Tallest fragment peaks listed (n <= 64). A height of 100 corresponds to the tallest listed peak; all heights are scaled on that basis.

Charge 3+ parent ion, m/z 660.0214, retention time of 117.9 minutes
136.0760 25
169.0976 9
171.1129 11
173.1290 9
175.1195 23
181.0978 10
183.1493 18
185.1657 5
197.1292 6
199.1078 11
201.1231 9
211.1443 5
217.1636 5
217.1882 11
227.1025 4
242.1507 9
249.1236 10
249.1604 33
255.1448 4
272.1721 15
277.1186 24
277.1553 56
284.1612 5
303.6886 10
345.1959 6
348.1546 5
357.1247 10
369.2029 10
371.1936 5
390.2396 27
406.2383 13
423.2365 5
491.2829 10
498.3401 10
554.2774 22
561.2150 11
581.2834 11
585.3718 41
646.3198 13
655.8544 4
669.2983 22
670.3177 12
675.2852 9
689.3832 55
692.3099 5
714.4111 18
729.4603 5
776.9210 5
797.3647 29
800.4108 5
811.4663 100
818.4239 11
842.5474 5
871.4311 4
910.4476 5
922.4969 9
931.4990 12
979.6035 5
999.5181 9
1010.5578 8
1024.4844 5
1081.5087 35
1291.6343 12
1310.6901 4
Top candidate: LYLVPTPIGNLQDMTFR
Match confidence: very strong
Modifications: none
Cleavages seen: 11 of 16
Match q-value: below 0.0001
Observed mass: 1977.042 Da
Residues whose order the peaks leave open: L1-Y2, V4-T6, P7-I8, T15-F16
Fragment matches: 136.0760 is imm Y, 175.1195 is y1, 249.1604 is a2, 277.1553 is b2, 390.2396 is b3, 423.2365 is y3, 554.2774 is y4, 646.3198 is y11++, 669.2983 is y5, 797.3647 is y6, 910.4476 is y7, 1024.4844 is y8, 1081.5087 is y9, 1291.6343 is y11
Likely co-fragmented peptide: EMNFGIFEAQPESLLPR/3 at m/z 659.99, with 272.1721 is y2, 498.3401 is y4, 585.3718 is y5, 692.3099 is b6, 714.4111 is y6, 811.4663 is y7

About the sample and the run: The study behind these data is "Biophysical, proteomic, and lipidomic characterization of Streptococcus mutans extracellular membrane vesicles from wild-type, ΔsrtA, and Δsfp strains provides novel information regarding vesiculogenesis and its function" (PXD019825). Taxon: Streptococcus mutans serotype C. Experimental condition: material: cytoplasmic membrane; medium: Terleckyj defined medium; genotype: wild type. Digestion of the proteins employed trypsin. MS instrument: Q Exactive HF.